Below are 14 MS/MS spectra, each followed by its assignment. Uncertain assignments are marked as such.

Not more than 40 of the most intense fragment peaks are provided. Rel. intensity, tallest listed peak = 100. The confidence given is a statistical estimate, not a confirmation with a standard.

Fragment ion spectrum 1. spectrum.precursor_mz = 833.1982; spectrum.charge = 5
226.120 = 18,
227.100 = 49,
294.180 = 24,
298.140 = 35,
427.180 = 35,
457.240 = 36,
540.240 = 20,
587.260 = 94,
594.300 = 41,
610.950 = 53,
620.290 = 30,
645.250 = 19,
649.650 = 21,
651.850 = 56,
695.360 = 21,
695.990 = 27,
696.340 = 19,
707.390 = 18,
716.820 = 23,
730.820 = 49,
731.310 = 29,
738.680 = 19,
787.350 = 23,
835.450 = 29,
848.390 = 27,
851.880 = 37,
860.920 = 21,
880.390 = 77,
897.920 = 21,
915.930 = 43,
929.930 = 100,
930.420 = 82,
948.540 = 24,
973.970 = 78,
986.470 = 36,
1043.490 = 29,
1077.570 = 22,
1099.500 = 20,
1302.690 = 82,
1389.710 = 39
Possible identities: {"STVHDQEHIM[+15.9949]EHLEGVINQPEAEMSPQELQLHYFK as its M+2 isotope": "98%"}
PTMs: oxidation on M10 | Molecular formula: C181H275N49O60S2 | Monoisotopic mass: 4158.9415 Da | Explained intensity: 75%
Identified fragments:
ion	m/z
int. QP	226.120
y2	294.180
int. PEA	298.140
int. PEAE	427.180
y3	457.240
b5	540.240
b15 3+	587.260
y4	594.300
b16 3+	620.290
y16 3+	649.650
y10 2+	651.850
y11 2+	695.360
b18 3+	695.990
y5	707.390
b12 2+	730.820
b19 3+	738.680
b13 2+	787.350
y6	835.450
b14 2+	851.880
y14 2+	860.920
b15 2+	880.390
b16 2+	929.930
y7	948.540
y16 2+	973.970
b17 2+	986.470
b18 2+	1043.490
y8	1077.570
y10	1302.690
y11	1389.710

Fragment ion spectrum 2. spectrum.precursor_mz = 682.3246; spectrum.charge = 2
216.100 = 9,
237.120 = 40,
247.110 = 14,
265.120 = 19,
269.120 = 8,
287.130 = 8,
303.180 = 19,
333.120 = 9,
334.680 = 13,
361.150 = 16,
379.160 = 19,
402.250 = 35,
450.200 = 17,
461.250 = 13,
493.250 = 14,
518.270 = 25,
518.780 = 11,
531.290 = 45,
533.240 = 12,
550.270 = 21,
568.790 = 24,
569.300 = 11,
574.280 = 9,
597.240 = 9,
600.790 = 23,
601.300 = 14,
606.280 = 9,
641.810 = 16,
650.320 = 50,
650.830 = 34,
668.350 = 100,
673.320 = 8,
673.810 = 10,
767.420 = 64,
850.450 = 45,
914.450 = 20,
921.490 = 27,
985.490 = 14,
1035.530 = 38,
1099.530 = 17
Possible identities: {"YTNAM[+15.9949]VHEVQR": "99%"}
PTMs: oxidation on M5 | Molecular formula: C57H90N18O19S | Monoisotopic mass: 1362.6350 Da | Precursor error: -0.3 ppm | Explained intensity: 73%
Identified fragments:
ion	m/z
int. TN	216.100
a2	237.120
b2-H2O	247.110
b2	265.120
y2	303.180
y5 2+	334.680
b3-H2O	361.150
b3	379.160
y3	402.250
b4	450.200
y8-CH4SO 2+	461.250
y8 2+	493.250
y9-CH4SO 2+	518.270
y4	531.290
b5-CH4SO	533.240
y9 2+	550.270
b5	597.240
y10 2+	600.790
y5	668.350
p-H2O 2+	673.320
p-NH3 2+	673.810
y6	767.420
y7	914.450
y8-CH4SO	921.490
y8	985.490
y9-CH4SO	1035.530
y9	1099.530

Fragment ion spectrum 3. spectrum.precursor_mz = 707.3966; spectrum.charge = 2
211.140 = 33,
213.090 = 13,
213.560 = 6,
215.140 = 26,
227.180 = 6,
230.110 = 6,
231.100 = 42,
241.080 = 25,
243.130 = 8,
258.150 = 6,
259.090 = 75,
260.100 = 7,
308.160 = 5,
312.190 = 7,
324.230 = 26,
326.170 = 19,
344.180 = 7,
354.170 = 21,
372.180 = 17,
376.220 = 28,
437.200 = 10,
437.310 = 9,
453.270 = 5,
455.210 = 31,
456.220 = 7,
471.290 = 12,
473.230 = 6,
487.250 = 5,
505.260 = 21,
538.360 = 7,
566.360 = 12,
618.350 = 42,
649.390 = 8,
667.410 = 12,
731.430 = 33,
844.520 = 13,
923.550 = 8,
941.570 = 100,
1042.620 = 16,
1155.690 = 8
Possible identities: {"EELTPLILETQK": "99%"}
PTMs: none | Molecular formula: C63H108N14O22 | Monoisotopic mass: 1412.7763 Da | Precursor error: +1.7 ppm | Explained intensity: 79%
Identified fragments:
ion	m/z
int. LT	215.140
a2	231.100
b2-H2O	241.080
y2-NH3	258.150
b2	259.090
int. PLI	324.230
a3	344.180
b3-H2O	354.170
b3	372.180
y3	376.220
b4-H2O	455.210
y8 2+	471.290
b4	473.230
y4-H2O	487.250
y4	505.260
int. PLILE	566.360
y5	618.350
int. PLILET	667.410
y6	731.430
y7	844.520
y8-H2O	923.550
y8	941.570
y9	1042.620
y10	1155.690

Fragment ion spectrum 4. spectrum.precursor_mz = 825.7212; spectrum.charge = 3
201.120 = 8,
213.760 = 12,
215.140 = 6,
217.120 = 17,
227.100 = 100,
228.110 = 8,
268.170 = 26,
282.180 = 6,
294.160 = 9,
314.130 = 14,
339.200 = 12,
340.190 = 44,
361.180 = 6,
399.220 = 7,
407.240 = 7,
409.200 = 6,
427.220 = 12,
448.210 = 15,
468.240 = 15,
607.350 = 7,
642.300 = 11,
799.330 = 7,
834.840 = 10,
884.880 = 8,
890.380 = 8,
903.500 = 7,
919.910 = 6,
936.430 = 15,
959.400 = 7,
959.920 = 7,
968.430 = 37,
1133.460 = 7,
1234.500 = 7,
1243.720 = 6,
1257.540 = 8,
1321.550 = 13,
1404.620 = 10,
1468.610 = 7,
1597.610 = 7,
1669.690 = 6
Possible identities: {"LSPELPAVAEFSTNETM[+15.9949]GHSADR": "99%"}
PTMs: oxidation on M17 | Molecular formula: C104H163N29O39S | Monoisotopic mass: 2474.1384 Da | Precursor error: +1.4 ppm | Explained intensity: 42%
Identified fragments:
ion	m/z
b2	201.120
int. LPA	282.180
int. PAVA	339.200
y3	361.180
a4	399.220
b4-H2O	409.200
b4	427.220
y4	448.210
y6	642.300
y14 2+	799.330
y15 2+	834.840
y8	890.380
y17 2+	919.910
y18-CH4SO 2+	936.430
y18-NH3 2+	959.920
y18 2+	968.430
y10	1133.460
y11	1234.500
y12-CH4SO	1257.540
y12	1321.550
y13-CH4SO	1404.620
y13	1468.610

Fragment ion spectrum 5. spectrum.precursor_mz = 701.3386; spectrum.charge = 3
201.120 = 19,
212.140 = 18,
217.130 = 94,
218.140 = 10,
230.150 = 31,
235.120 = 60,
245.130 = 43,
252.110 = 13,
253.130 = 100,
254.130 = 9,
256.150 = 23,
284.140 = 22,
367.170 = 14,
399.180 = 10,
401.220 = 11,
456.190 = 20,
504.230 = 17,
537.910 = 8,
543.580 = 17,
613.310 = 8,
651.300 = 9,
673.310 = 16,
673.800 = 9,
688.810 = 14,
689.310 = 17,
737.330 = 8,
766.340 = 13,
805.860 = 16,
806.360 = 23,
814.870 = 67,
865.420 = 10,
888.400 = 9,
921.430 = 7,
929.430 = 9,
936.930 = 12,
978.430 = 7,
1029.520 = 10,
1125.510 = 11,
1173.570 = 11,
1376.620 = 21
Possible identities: {"TKPFPWGDGNHTLFHNPH": "99%"}
PTMs: none | Molecular formula: C98H132N28O25 | Monoisotopic mass: 2100.9918 Da | Precursor error: +1.0 ppm | Explained intensity: 63%
Identified fragments:
ion	m/z
b2-H2O	212.140
b2	230.150
y2-H2O	235.120
int. PF	245.130
int. NH	252.110
y2	253.130
int. PW	284.140
y3	367.170
int. FHN	399.180
int. PWGD	456.190
y4	504.230
y5	651.300
y12 2+	673.310
y13 2+	766.340
y14-H2O 2+	805.860
y14-NH3 2+	806.360
y14 2+	814.870
y7	865.420
y15 2+	888.400
y16 2+	936.930
y10	1173.570

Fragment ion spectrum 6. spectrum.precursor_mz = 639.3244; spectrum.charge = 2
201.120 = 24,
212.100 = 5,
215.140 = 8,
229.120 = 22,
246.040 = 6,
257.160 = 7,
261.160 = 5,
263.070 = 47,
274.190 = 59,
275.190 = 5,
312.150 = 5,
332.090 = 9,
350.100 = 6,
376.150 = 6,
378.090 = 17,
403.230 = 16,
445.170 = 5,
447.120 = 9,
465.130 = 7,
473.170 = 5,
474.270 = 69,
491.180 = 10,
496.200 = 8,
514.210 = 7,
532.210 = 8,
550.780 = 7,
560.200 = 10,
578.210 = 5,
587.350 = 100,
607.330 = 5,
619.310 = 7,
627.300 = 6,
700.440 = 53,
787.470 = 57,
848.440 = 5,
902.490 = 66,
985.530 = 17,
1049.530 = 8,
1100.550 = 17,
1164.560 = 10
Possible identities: {"LDM[+15.9949]DSIIAEVR": "99%"}
PTMs: oxidation on M3 | Molecular formula: C53H92N14O20S | Monoisotopic mass: 1276.6333 Da | Precursor error: +0.7 ppm | Explained intensity: 83%
Identified fragments:
ion	m/z
a2	201.120
b2	229.120
y2-NH3	257.160
int. DM[+15.9949]	263.070
y2	274.190
int. M[+15.9949]DS-H2O	332.090
int. M[+15.9949]DS	350.100
b3	376.150
y3	403.230
int. DM[+15.9949]DS	465.130
b4-H2O	473.170
y4	474.270
b4	491.180
b5-H2O	560.200
b5	578.210
y5	587.350
b6-CH4SO	627.300
y6	700.440
y7	787.470
y8	902.490
y9-CH4SO	985.530
y9	1049.530
y10	1164.560

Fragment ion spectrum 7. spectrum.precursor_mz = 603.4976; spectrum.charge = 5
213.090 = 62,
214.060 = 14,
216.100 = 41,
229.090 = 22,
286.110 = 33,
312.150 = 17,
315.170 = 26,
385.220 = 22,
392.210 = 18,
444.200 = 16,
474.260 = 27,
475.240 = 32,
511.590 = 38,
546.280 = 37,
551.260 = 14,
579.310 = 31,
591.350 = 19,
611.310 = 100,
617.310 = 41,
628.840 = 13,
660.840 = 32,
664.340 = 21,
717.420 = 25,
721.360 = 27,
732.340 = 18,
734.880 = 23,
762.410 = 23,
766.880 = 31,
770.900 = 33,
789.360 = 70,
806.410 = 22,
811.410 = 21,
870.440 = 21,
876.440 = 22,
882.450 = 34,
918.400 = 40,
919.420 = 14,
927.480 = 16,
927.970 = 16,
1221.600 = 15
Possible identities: {"LN[+0.9840]GVQAHELGLVNHAVAQNEEGDAAYHR": "75%", "something unlisted": "25%"}
Identified fragments:
ion	m/z
y3	475.240
y4	546.280
y5	617.310
b7	721.360
y6	732.340
y7	789.360
y8	918.400

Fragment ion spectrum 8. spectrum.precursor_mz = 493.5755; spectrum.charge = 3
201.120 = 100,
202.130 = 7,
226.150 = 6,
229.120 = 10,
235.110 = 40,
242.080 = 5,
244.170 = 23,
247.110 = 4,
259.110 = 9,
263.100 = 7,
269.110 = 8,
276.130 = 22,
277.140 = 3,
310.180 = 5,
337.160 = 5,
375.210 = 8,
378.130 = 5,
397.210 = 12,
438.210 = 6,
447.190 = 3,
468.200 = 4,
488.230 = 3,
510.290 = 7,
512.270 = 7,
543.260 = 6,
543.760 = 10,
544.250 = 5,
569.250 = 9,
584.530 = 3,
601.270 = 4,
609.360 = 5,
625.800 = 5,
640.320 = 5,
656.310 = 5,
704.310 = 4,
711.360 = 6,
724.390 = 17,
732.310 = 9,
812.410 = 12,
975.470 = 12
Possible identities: {"DIFQYTAQHMPK": "99%"}
PTMs: none | Molecular formula: C67H99N17O19S | Monoisotopic mass: 1477.7024 Da | Precursor error: +1.5 ppm | Explained intensity: 53%
Identified fragments:
ion	m/z
a2	201.120
b2	229.120
y2	244.170
int. AQH	337.160
y3	375.210
int. TAQH	438.210
int. AQHM	468.200
y8 2+	488.230
y4	512.270
y9-H2O 2+	543.260
b9-H2O 2+	543.760
b9-NH3 2+	544.250
y10 2+	625.800
y5	640.320
y6	711.360
y7	812.410
y8	975.470

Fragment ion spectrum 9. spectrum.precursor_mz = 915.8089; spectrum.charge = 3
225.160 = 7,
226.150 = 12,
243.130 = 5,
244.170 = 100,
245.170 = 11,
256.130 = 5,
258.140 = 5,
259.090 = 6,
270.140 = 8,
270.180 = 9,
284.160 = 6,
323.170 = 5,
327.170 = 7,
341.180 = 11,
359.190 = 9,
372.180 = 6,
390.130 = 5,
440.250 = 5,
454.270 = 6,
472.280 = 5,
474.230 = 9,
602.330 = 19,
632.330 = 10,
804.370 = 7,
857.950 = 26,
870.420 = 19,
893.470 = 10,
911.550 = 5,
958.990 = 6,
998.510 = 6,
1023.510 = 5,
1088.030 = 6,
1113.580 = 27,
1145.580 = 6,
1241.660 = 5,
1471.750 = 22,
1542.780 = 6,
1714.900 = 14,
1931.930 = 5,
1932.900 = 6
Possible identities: {"VAVSTLEEMAPGTAFKPVIGDSSVDPK": "90%"}
PTMs: none | Molecular formula: C121H197N29O41S | Monoisotopic mass: 2744.3942 Da | Precursor error: +3.9 ppm | Explained intensity: 42%
Identified fragments:
ion	m/z
int. PGT	256.130
int. EE	259.090
b3	270.180
y3-H2O	341.180
y3	359.190
int. EEM	390.130
b5-H2O	440.250
int. PGTAF	474.230
int. PGTAFK	602.330
y8	804.370
y17 2+	857.950
y18 2+	893.470
y19 2+	958.990
y10-H2O	998.510
y20 2+	1023.510
y21 2+	1088.030
y11	1113.580
y12	1241.660
y17	1714.900

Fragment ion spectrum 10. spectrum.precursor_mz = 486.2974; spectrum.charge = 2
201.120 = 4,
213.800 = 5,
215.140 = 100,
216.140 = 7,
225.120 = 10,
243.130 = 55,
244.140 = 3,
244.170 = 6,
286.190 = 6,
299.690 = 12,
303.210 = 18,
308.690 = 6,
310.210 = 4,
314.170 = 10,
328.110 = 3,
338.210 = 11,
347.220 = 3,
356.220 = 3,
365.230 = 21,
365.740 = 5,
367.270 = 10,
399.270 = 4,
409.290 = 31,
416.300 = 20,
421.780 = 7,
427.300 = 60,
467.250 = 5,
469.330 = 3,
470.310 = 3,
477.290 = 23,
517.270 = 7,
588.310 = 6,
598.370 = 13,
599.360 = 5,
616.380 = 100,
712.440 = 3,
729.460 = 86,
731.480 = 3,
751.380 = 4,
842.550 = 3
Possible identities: {"ELLEAIKR": "99%"}
PTMs: none | Molecular formula: C43H78N12O13 | Monoisotopic mass: 970.5811 Da | Precursor error: -0.9 ppm | Explained intensity: 77%
Identified fragments:
ion	m/z
a2	215.140
b2-H2O	225.120
b2	243.130
y4 2+	244.170
y2-NH3	286.190
y5-H2O 2+	299.690
y2	303.210
y5 2+	308.690
int. LEA	314.170
b3-H2O	338.210
b3	356.220
y6 2+	365.230
y3-NH3	399.270
y3	416.300
y7 2+	421.780
b4-H2O	467.250
y4-NH3	470.310
p-H2O 2+	477.290
y5-H2O	598.370
y5-NH3	599.360
y5	616.380
y6-NH3	712.440
y6	729.460
y7	842.550

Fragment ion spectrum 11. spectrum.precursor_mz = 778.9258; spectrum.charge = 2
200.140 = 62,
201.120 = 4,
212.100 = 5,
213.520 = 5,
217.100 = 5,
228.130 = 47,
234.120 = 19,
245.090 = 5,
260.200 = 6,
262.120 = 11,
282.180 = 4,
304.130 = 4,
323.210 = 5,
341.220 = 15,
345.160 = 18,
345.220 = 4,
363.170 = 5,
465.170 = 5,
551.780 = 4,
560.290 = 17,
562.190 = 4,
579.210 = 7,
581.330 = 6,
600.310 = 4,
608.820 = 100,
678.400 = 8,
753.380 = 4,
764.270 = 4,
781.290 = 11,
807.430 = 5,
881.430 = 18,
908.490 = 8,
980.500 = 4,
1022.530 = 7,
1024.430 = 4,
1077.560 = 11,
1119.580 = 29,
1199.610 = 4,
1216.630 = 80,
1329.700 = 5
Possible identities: {"NILPPNTEGYIGIR": "99%"}
PTMs: none | Molecular formula: C70H113N19O21 | Monoisotopic mass: 1555.8358 Da | Precursor error: +0.8 ppm | Explained intensity: 71%
Identified fragments:
ion	m/z
a2	200.140
b2	228.130
b3-H2O	323.210
b3	341.220
y3	345.220
y10-NH3 2+	551.780
y10 2+	560.290
y11-NH3 2+	600.310
y11 2+	608.820
y6	678.400
y7	807.430
y8	908.490
y9	1022.530
y10	1119.580
y11-NH3	1199.610
y11	1216.630
y12	1329.700

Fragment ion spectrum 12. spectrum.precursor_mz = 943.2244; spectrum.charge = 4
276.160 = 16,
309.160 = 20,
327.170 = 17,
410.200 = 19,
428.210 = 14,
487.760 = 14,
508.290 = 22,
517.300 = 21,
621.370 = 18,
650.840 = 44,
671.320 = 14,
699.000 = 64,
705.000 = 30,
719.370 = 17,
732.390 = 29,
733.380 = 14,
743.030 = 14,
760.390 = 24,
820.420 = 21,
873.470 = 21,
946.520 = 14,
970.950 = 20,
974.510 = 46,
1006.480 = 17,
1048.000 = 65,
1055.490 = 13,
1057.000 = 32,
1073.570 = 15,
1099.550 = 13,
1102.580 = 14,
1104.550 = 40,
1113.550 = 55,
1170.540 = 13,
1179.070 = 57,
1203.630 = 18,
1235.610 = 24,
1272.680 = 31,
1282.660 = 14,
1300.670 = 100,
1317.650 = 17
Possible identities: {"VISHAISEHVEDAGVHSGDATLMLPTQTIS[+27.9949]QGAIEK": "30%", "VISHAISEHVEDAGVHSGDATLMLPT[+27.9949]QTISQGAIEK": "5%", "something unlisted": "65%"}
These differ only in where the modification sits.
Identified fragments for the leading candidate:
ion	m/z
y2	276.160
int. PTQ	327.170
b9 2+	487.760
b5	508.290
y5	517.300
b6	621.370
y12 2+	650.840
b20 3+	671.320
b21 3+	705.000
y7	760.390
y8	873.470
a9	946.520
b19 2+	970.950
b9	974.510
b20 2+	1006.480
b21-H2O 2+	1048.000
b21 2+	1057.000
b10	1073.570
y10	1102.580
b22-H2O 2+	1104.550
b22 2+	1113.550
b23 2+	1179.070
y11	1203.630
b24 2+	1235.610
y12-H2O	1282.660
y12	1300.670
b12	1317.650

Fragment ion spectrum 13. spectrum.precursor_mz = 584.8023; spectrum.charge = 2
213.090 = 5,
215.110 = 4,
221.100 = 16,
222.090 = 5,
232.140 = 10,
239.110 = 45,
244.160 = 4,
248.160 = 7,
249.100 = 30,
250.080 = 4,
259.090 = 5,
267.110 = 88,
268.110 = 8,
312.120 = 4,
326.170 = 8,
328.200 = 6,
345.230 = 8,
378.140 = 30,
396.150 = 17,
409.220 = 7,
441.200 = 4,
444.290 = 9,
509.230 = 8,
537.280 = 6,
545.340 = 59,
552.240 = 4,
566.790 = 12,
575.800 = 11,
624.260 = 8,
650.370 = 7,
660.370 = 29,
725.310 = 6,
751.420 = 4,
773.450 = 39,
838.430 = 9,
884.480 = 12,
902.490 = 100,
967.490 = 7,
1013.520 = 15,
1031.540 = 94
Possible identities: {"HEELDTVIGR": "99%"}
PTMs: none | Molecular formula: C49H81N15O18 | Monoisotopic mass: 1167.5884 Da | Precursor error: +1.4 ppm | Explained intensity: 84%
Identified fragments:
ion	m/z
y2-NH3	215.110
y2	232.140
a2	239.110
b2-H2O	249.100
int. EE	259.090
b2	267.110
y3-NH3	328.200
y3	345.230
b3-H2O	378.140
b3	396.150
y4	444.290
b4	509.230
y5	545.340
p-H2O 2+	575.800
b5	624.260
y6	660.370
b6	725.310
y7	773.450
y8-H2O	884.480
y8	902.490
y9-H2O	1013.520
y9	1031.540

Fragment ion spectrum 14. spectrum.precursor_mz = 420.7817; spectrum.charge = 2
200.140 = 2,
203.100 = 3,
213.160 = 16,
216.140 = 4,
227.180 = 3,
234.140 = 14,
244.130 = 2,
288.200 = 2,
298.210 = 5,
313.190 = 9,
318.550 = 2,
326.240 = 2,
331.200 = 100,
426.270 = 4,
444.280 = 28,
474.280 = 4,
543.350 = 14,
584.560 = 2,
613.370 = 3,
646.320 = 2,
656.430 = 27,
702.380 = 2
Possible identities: {"AILVLPSK": "99%"}
PTMs: none | Molecular formula: C40H73N9O10 | Monoisotopic mass: 839.5480 Da | Precursor error: +1.0 ppm | Explained intensity: 83%
Identified fragments:
ion	m/z
int. LV	213.160
b3	298.210
y3-H2O	313.190
int. ILV	326.240
y3	331.200
y4-H2O	426.270
y4	444.280
y5	543.350
y6	656.430

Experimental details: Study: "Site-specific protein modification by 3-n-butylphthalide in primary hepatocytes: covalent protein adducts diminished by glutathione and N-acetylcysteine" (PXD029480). The sample material stems from Rattus norvegicus. The study compares the hepatotoxicity of 3-n-butylphthalide and its major metabolites in primary human and rat hepatocytes, and maps covalent protein adducts formed by the reactive metabolite 3-OH-NBP. It also tests whether glutathione or N-acetylcysteine reduces these adducts. The single deposited run appears to be a control sample from rat hepatocytes. Proteins were digested with trypsin. MS used: Q Exactive HF-X.